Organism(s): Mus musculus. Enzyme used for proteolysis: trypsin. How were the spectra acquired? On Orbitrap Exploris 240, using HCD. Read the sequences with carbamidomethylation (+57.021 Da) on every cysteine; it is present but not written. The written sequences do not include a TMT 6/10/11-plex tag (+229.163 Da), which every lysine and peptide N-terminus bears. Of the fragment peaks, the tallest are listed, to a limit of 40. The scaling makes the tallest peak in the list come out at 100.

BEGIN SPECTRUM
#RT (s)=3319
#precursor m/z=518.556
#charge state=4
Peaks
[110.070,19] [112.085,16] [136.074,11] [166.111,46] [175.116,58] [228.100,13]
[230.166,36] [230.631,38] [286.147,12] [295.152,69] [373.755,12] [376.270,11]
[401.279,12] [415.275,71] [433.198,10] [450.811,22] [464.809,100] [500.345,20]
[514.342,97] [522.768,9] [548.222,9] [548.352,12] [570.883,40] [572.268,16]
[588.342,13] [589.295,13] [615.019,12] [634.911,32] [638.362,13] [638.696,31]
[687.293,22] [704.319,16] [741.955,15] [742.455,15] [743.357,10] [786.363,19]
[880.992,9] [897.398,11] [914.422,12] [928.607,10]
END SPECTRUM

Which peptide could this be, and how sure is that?
LKEVVLQVDEERR
Match confidence: near certain, 99%
Also possible: n/a

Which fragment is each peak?
  175.116 y1 +R
  166.111 y2^2 +R
  230.631 y3^2 +E
  589.295 y4 +E
  295.152 y4^2
  704.319 y5 +D
  522.768 y8^2 +LQV
  415.275 b3^2 +LKE
  928.607 b4 +V
  464.809 b4^2
  514.342 b5^2 +V
  570.883 b6^2 +L
  634.911 b7^2 +Q
  741.955 b9^2 +VD
  572.268 y4-17
  286.147 y4-18^2
  687.293 y5-17
  786.363 y6-17
  914.422 y7-17
  112.085 imm R-17
  230.166 whole tag
  742.455 b9^2 M+1

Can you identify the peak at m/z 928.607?
The ion at m/z 928.607 is b4, corresponding to the first 4 residues (LKEV), charge 1+.

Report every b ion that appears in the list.
b3, b4, b5, b6, b7 and b9.

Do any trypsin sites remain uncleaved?
The enzyme failed to cut after K2 and R12, giving a count of 2.